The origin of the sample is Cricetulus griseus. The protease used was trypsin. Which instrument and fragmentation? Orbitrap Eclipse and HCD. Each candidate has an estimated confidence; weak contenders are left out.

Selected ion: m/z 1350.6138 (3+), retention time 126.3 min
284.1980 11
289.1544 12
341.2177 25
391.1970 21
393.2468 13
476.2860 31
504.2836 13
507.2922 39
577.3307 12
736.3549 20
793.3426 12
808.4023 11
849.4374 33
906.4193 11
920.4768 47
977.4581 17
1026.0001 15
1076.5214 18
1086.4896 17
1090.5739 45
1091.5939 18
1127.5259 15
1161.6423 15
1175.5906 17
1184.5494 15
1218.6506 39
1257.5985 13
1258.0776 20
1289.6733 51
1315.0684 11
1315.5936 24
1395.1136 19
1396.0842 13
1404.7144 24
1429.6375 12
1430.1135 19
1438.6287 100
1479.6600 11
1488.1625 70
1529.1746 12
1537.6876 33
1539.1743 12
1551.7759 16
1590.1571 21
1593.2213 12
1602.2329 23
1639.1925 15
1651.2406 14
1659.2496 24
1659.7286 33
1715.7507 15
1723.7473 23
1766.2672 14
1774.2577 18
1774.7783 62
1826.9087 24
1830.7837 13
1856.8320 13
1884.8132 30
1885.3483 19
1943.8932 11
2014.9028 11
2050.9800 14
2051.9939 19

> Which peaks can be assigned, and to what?
393.2468 is y3 +FVK, 507.2922 is y4 +N, 736.3549 is y6 +ND, 849.4374 is y7 +L, 920.4768 is y8 +A, 1090.5739 is y10 +GI, 1161.6423 is y11 +A, 1218.6506 is y12 +G, 1289.6733 is y13 +A, 1404.7144 is y14 +D, 1551.7759 is y15 +F, 1826.9087 is y18 +SST, 2050.9800 is y20 +SH, 1026.0001 is y20^2, 1257.5985 is y24^2, 284.1980 is b3 +GIL, 341.2177 is b4 +G, 504.2836 is b5 +Y, 977.4581 is b9, 1076.5214 is b10 +V, 1175.5906 is b11 +V, 1884.8132 is b17, 1429.6375 is y27-17^2, 1315.0684 is b24-17^2, 1943.8932 is b37-17^2, 476.2860 is a5, 2051.9939 is y20 iso1

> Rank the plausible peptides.
GILGYTEDQVVSC[Carbamidomethyl]NFNSDSHSSTFDAGAGIALNDNFVK, probability 0.99